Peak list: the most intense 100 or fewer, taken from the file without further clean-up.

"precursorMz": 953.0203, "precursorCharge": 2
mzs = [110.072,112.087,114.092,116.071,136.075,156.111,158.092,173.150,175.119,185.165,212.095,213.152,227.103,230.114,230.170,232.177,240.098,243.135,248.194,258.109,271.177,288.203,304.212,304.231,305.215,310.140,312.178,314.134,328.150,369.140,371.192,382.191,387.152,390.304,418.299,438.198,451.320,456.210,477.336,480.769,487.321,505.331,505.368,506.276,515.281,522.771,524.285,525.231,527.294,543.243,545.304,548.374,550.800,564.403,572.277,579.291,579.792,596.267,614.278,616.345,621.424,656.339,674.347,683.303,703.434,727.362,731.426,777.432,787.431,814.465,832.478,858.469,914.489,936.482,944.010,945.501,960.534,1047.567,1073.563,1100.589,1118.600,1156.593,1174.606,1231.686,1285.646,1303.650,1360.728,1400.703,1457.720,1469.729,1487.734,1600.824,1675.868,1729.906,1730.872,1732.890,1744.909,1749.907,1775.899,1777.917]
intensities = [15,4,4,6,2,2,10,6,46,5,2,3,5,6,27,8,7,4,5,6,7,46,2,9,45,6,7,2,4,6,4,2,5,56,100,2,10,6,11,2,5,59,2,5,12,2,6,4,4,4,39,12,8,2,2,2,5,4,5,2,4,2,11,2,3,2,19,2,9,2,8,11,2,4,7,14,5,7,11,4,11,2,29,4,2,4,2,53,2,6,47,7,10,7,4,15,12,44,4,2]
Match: [TMTpro]-LSPETQSAIEQEIR, probability 0.99
Precursor mass error: +4.5 ppm | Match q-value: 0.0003 | Source protein: ATP-dependent zinc metalloprotease YME1L1 (YME1L1, Q96TA2) | Location: 709-722 | Measured neutral mass: 1904.026 Da | Order not fixed by the main ion series: Q11-E12
Assignments:
* 112.087 = Imm-R-NH3
* 158.092 = y1-NH3
* 175.119 = y1
* 227.103 = internal PE
* 230.114 = internal TQ
* 240.098 = internal EQ-H2O
* 243.135 = internal IE
* 258.109 = internal EQ
* 271.177 = y2-NH3
* 288.203 = y2
* 305.215 = cleaved tag
* 310.140 = internal PET-H2O
* 314.134 = internal SPE
* 328.150 = internal PET
* 369.140 = internal EQE-H2O
* 371.192 = internal IEQ
* 387.152 = internal EQE
* 390.304 = a1
* 418.299 = b1
* 456.210 = internal PETQ
* 477.336 = a2
* 487.321 = b2-H2O
* 505.331 = b2
* 527.294 = y4-H2O
* 543.243 = internal PETQS
* 545.304 = y4
* 579.291 = y10-NH3 2+
* 614.278 = internal PETQSA
* 656.339 = y5-H2O
* 674.347 = y5
* 703.434 = a4
* 731.426 = b4
* 787.431 = y6
* 814.465 = b5-H2O
* 832.478 = b5
* 858.469 = y7
* 944.010 = p-H2O 2+
* 945.501 = y8
* 960.534 = b6
* 1047.567 = b7
* 1073.563 = y9
* 1100.589 = b8-H2O
* 1118.600 = b8
* 1156.593 = y10-H2O
* 1174.606 = y10
* 1231.686 = b9
* 1285.646 = y11-H2O
* 1303.650 = y11
* 1360.728 = b10
* 1400.703 = y12
* 1469.729 = y13-H2O
* 1487.734 = y13

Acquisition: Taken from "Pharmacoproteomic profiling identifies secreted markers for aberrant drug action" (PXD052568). The origin of the sample is Homo sapiens. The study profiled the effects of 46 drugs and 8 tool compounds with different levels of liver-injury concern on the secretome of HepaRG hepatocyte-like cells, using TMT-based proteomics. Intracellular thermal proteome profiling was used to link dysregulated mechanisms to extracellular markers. Protein cleavage by trypsin.